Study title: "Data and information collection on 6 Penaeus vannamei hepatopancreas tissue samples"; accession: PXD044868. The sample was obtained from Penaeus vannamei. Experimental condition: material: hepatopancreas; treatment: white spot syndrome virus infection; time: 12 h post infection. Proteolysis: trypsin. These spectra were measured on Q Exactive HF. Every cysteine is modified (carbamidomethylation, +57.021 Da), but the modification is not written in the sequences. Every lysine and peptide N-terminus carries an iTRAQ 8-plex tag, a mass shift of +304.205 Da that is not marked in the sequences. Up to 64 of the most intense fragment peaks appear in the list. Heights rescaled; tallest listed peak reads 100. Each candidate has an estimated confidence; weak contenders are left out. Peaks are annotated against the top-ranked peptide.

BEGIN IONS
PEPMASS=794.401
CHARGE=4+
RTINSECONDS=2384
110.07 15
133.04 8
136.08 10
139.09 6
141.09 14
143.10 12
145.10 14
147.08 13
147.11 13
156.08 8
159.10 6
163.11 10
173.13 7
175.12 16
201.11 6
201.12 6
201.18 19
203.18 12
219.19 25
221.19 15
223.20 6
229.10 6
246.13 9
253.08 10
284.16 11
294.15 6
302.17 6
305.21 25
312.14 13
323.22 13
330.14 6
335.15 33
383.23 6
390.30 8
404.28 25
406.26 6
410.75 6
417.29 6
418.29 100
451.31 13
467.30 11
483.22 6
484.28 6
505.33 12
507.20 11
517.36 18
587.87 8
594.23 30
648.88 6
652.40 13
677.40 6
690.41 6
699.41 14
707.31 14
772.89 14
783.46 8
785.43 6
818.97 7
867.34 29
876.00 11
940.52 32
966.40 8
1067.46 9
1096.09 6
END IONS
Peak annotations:
C(cam) immonium 133.04
y1 175.12
PMT-H2O internal 312.14
PMT internal 330.14
y2 335.15
b1 406.26
PAANE internal 483.22
b2 505.33
y4 507.20
y5 594.23
b6^2 648.88
b3 652.40
b7-H2O^2 690.41
b7^2 699.41
y6 707.31
b9^2 783.46
b10^2 818.97
y7 867.34
b11^2 876.00
b12^2 940.52
y8 966.40
y9 1067.46
b15-H2O^2 1096.09
Proposed peptide: TVFPDKTPAANEPMTVCISGDCR (near certain, 99%)
Modifications: only the fixed ones
Share of listed intensity explained: 36%
Bond coverage: 17 of 22
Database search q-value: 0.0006
Taxon: Penaeus vannamei
Observed mass: 3173.575 Da
Order not fixed by the main ion series: P4-K6, P8-A9, P13-M14, G20-D21